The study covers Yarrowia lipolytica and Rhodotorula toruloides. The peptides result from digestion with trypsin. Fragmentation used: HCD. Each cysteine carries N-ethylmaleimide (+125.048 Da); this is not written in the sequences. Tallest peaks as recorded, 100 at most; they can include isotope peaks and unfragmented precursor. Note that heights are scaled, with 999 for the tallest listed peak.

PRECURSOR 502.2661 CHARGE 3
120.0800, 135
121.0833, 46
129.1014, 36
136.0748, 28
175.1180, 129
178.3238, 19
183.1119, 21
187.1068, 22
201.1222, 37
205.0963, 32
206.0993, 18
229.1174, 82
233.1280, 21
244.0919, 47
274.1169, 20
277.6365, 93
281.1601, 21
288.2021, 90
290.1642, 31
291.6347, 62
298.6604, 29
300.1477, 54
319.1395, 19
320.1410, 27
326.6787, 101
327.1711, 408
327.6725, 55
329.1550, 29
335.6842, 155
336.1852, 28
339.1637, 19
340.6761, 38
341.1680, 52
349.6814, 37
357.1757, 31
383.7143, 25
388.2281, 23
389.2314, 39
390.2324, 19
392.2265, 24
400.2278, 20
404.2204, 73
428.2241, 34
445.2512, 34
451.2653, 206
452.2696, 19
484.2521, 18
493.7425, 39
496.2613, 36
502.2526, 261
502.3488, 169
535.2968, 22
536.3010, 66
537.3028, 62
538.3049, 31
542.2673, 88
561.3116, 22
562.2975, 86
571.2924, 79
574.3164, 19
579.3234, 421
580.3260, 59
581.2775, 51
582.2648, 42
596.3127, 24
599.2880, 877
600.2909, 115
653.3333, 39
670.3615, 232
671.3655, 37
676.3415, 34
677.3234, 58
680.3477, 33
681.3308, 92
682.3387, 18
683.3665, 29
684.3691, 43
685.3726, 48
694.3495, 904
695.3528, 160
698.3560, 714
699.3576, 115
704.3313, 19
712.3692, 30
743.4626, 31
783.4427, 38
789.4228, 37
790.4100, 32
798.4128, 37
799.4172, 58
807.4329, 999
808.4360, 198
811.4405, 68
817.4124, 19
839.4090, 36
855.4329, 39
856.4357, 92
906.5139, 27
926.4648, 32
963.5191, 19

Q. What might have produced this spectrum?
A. GRDVNGVLDQYLR
Estimated confidence: secure, 99%

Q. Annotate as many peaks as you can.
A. 136.0748 (imm Y); 175.1180 (y1); 201.1222 (internal LD-CO); 229.1174 (internal LD); 244.0919 (internal DQ); 288.2021 (y2); 290.1642 (y4²⁺); 291.6347 (b6-NH3²⁺); 300.1477 (b6²⁺); 329.1550 (b3); 339.1637 (y5-NH3²⁺); 340.6761 (b7-H2O²⁺); 341.1680 (b7-NH3²⁺); 349.6814 (b7²⁺); 357.1757 (internal LDQ); 400.2278 (a4); 404.2204 (y6²⁺); 428.2241 (b4); 451.2653 (y3); 452.2696 (y3 M+1); 496.2613 (precursor-H2O³⁺); 542.2673 (b5); 561.3116 (y4-H2O); 562.2975 (y4-NH3); 571.2924 (a6); 579.3234 (y4); 580.3260 (y4 M+1); 581.2775 (b6-H2O); 582.2648 (b6-NH3); 599.2880 (b6); 600.2909 (b6 M+1); 670.3615 (a7); 671.3655 (a7 M+1); 676.3415 (y5-H2O); 677.3234 (y5-NH3); 680.3477 (b7-H2O); 681.3308 (b7-NH3); 682.3387 (b7-NH3 M+1); 694.3495 (y5); 695.3528 (y5 M+1); 698.3560 (b7); 699.3576 (b7 M+1); 783.4427 (a8); 789.4228 (y6-H2O); 790.4100 (y6-NH3); 807.4329 (y6); 808.4360 (y6 M+1); 811.4405 (b8); 926.4648 (b9); 963.5191 (y8)

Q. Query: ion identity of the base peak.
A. m/z 807.4329 is assigned as y6, that is, the last 6 residues (LDQYLR), charge 1+.